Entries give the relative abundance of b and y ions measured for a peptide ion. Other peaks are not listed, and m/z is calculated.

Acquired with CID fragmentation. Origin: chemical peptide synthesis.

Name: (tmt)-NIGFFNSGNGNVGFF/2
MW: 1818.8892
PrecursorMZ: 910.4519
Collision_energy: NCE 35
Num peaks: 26
313.155 6 y(2)
344.213 12 b(1)
370.176 15 y(3)
457.297 15 b(2)
469.245 18 y(4)
514.319 9 b(3)
583.287 6 y(5)
640.309 15 y(6)
661.387 64 b(4)
754.352 100 y(7)
808.456 67 b(5)
811.373 30 y(8)
898.405 24 y(9)
922.498 45 b(6)
1009.530 18 b(7)
1012.448 27 y(10)
1066.552 15 b(8)
1159.517 24 y(11)
1180.595 21 b(9)
1237.616 9 b(10)
1306.585 12 y(12)
1351.659 24 b(11)
1363.607 18 y(13)
1450.728 55 b(12)
1476.691 9 y(14)
1507.749 12 b(13)

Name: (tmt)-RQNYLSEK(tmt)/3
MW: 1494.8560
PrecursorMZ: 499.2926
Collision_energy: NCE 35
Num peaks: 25
188.642 2 y(1)^2
193.639 2 b(1)^2
253.163 1 y(2)^2
257.669 4 b(2)^2
314.690 12 b(3)^2
353.221 6 y(4)^2
376.276 56 y(1)
386.271 58 b(1)
396.222 27 b(4)^2
434.753 3 y(5)^2
452.764 45 b(5)^2
491.774 10 y(6)^2
505.318 17 y(2)
514.330 3 b(2)
555.803 3 y(7)^2
560.801 15 b(7)^2
592.350 100 y(3)
628.373 7 b(3)
705.434 24 y(4)
791.436 7 b(4)
868.498 5 y(5)
904.520 4 b(5)
982.541 2 y(6)
991.552 1 b(6)
1120.595 2 b(7)

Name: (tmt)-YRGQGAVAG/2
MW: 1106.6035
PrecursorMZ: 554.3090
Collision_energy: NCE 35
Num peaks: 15
246.145 1 y(3)
367.711 4 b(4)^2
374.203 2 y(5)
393.234 3 b(1)
396.222 7 b(5)^2
431.740 49 b(6)^2
481.274 100 b(7)^2
502.262 4 y(6)
516.793 88 b(8)^2
606.356 4 b(3)
715.385 4 y(8)
734.415 2 b(4)
791.436 3 b(5)
862.473 23 b(6)
961.542 15 b(7)